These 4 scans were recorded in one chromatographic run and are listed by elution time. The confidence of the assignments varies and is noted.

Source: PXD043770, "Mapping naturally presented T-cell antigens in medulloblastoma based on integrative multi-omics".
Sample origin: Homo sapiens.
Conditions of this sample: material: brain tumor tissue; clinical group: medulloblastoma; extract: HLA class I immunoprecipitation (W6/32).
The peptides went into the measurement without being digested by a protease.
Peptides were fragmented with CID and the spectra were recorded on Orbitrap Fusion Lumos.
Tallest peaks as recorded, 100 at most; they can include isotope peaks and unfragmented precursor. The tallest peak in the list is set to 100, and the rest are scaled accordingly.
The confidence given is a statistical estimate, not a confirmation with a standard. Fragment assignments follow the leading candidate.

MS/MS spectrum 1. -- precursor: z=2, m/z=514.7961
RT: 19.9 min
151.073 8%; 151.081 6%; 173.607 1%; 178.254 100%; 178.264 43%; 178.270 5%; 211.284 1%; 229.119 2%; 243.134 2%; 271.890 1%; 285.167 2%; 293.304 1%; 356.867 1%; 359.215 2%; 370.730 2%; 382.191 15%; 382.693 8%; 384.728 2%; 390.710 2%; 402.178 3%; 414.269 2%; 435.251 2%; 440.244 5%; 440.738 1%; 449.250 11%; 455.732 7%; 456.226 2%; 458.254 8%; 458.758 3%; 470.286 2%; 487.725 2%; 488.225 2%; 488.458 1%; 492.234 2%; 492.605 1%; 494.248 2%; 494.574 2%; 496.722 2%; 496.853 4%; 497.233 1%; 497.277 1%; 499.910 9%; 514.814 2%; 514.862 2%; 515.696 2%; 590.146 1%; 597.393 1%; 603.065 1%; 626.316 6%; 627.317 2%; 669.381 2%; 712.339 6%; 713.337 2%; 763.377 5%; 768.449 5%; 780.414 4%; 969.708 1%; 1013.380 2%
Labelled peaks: 285.167 b2, 470.286 b4, 669.381 b6, 768.449 b7, 384.728 b7^2, 449.250 b8^2, 243.134 y2-H2O, 440.244 b8-H2O^2, 440.738 b8-NH3^2
Candidates:
  RQGKAQVEI	0.70
  another sequence or form	0.30

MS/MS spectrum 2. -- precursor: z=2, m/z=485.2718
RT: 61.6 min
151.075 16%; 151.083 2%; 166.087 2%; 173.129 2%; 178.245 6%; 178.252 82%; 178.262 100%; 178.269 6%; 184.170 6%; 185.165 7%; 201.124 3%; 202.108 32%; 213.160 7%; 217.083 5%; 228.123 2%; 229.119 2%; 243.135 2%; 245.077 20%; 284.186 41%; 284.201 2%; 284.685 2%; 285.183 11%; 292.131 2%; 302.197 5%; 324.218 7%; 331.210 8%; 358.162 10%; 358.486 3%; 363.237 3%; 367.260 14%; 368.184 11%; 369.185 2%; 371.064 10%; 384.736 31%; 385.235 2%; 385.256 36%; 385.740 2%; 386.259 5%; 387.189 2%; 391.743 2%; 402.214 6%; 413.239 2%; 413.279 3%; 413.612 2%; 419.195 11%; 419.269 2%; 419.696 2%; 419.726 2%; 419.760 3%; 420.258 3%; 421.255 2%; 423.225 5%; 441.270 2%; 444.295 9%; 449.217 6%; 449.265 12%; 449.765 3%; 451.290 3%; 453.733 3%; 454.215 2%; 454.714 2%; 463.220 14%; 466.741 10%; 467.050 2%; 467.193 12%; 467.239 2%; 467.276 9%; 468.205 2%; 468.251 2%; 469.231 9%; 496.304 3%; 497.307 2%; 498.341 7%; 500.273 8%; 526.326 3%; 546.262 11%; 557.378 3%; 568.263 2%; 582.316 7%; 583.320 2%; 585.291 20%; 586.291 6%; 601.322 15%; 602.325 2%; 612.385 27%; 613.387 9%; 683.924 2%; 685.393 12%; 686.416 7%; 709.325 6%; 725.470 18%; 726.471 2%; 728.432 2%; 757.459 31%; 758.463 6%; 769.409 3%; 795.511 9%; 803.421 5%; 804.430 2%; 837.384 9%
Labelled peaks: 385.256 y3, 498.341 y4, 612.385 y5, 725.470 y6, 363.237 y6^2, 245.077 b2, 358.162 b3, 585.291 b5, 419.726 b7^2, 568.263 b5-NH3, 217.083 a2, 386.259 y3 M+1, 586.291 b5 M+1, 613.387 y5 M+1, 726.471 y6 M+1
Candidates:
  DEINIPRL	0.85
  another sequence or form	0.15
PTMs: none

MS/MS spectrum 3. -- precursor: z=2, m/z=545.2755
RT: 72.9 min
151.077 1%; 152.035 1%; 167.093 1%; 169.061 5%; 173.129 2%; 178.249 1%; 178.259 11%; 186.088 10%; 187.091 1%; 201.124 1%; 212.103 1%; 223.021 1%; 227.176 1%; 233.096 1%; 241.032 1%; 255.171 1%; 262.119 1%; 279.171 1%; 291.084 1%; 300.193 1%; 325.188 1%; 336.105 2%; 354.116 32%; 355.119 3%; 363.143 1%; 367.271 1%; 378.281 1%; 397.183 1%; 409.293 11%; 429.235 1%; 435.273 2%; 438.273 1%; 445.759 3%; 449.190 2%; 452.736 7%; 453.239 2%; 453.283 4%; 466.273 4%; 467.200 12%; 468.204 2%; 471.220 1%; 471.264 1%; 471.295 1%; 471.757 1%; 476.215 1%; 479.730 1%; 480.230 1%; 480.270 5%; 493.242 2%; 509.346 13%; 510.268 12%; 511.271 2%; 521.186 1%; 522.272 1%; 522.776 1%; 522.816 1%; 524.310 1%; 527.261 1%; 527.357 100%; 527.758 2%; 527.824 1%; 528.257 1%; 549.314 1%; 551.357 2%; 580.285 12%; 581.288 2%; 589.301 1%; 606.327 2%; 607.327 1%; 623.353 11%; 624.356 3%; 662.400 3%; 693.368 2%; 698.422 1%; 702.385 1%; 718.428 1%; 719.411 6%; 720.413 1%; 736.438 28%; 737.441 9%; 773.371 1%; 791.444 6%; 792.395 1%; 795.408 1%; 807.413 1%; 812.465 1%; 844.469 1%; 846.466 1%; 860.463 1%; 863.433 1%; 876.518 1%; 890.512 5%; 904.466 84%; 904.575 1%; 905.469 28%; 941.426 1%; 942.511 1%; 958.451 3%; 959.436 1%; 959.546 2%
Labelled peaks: no ion series assigned
Candidates: not identified

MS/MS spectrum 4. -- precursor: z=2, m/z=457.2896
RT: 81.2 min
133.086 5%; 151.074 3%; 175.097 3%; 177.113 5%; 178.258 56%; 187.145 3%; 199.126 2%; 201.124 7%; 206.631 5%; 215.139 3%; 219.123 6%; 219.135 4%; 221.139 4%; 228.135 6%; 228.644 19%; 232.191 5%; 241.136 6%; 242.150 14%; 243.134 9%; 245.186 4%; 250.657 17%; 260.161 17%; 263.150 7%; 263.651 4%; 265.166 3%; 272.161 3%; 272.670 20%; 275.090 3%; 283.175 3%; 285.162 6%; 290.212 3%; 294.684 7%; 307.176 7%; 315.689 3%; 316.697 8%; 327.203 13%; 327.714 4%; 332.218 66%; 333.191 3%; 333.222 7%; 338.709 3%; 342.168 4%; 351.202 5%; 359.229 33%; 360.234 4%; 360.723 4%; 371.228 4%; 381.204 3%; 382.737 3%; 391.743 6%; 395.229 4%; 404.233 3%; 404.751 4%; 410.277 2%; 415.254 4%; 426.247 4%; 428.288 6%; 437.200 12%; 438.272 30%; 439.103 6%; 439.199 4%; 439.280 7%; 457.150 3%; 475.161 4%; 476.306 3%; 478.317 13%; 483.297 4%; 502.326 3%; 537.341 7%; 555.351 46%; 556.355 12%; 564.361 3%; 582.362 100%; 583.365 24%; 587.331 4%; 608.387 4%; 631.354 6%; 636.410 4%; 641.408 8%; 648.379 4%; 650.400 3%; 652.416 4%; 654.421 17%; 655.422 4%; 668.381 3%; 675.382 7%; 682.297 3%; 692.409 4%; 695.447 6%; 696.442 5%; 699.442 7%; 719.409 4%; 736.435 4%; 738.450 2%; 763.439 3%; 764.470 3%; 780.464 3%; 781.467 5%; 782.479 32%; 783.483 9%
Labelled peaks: 260.161 y2, 359.229 y3, 699.442 y7, 215.139 b2, 555.351 b6, 654.421 b7, 782.479 b8, 242.150 y2-H2O, 243.134 y2-NH3, 438.272 b5-H2O, 537.341 b6-H2O, 636.410 b7-H2O, 764.470 b8-H2O, 187.145 a2, 327.203 internal-VVQ, 360.234 y3 M+1, 556.355 b6 M+1, 655.422 b7 M+1, 783.483 b8 M+1
Candidates:
  TLAGLVVQL	0.80
  another sequence or form	0.20